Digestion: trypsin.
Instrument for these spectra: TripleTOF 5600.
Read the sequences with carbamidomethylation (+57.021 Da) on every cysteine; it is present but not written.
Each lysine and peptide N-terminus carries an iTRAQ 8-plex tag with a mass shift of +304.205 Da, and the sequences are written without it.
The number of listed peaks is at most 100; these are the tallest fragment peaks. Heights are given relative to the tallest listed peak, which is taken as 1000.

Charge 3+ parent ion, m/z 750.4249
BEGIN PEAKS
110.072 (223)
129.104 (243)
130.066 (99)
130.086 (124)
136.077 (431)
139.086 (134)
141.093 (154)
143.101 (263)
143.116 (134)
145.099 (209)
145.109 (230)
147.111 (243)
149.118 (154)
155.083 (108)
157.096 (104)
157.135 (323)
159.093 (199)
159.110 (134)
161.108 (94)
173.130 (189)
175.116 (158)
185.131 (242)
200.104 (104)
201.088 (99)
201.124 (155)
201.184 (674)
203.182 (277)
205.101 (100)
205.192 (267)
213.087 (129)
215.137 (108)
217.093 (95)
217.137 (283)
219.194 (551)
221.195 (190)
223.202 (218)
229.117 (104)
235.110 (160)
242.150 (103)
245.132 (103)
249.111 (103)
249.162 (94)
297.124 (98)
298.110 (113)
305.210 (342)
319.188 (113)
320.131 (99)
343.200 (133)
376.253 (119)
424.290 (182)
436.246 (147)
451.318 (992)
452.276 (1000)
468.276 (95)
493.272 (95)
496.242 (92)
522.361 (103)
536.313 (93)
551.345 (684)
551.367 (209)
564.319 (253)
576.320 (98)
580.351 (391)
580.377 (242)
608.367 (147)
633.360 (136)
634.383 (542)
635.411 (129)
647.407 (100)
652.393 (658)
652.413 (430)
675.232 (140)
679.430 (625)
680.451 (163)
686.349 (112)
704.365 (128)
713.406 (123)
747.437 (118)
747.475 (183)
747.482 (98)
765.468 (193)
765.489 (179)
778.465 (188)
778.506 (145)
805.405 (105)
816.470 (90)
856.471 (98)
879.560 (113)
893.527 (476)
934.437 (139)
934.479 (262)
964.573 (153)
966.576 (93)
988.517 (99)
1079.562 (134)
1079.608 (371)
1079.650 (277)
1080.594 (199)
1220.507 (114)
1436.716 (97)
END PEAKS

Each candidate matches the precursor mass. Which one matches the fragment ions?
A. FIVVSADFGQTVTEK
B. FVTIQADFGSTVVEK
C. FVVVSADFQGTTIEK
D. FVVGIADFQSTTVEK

B.

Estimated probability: 0.99
Assigned peaks: 305.210: intact tag, 343.200: internal TIQ, 424.290: a1+, 451.318: y1+, 452.276: b1+, 551.345: b2+, 580.351: y2+, 634.383: b3-H2O+, 652.393: b3+, 679.430: y3+, 747.475: b4-H2O+, 765.489: b4+, 778.506: y4+, 879.560: y5+, 893.527: b5+, 964.573: b6+, 966.576: y6+, 1079.608: b7+